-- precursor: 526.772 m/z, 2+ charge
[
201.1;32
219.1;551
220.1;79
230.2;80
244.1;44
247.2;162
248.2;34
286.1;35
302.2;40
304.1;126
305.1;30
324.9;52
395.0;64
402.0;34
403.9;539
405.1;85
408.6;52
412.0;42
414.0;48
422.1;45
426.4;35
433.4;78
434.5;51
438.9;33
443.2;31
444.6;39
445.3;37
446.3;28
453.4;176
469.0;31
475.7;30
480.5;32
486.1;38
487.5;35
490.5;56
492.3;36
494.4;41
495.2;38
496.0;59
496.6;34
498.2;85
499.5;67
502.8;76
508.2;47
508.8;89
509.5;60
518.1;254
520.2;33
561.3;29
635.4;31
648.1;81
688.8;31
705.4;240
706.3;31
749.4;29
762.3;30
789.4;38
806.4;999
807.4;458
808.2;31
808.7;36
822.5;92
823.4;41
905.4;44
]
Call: FVTGSKEER, confident
Share of listed intensity explained: 65%
Bond coverage: 7 of 8
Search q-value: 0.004
Protein's organism: Arabidopsis thaliana
Specificity: one end was not made by the enzyme
Residues the ladder does not order: E8-R9
Peak identities: 219.1 is a2; 230.2 is b2-NH3; 247.2 is b2; 304.1 is y2; 403.9 is y7^2+; 433.4 is y3; 453.4 is y8^2+; 492.3 is b5; 518.1 is precursor-H2O^2+; 561.3 is y4; 648.1 is y5; 705.4 is y6; 706.3 is y6 iso1; 749.4 is b7; 789.4 is y7-NH3; 806.4 is y7; 807.4 is y7 iso1; 905.4 is y8

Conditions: The sample comes from Arabidopsis thaliana. Conditions of this sample: genotype: DCS5 overexpression (YFP tag); treatment: immunoprecipitation bait DCS5 (YFP tag). The digest was prepared with trypsin. Instrument and fragmentation method: Orbitrap Fusion, HCD. Expect fragment mass errors of up to 0.5 m/z.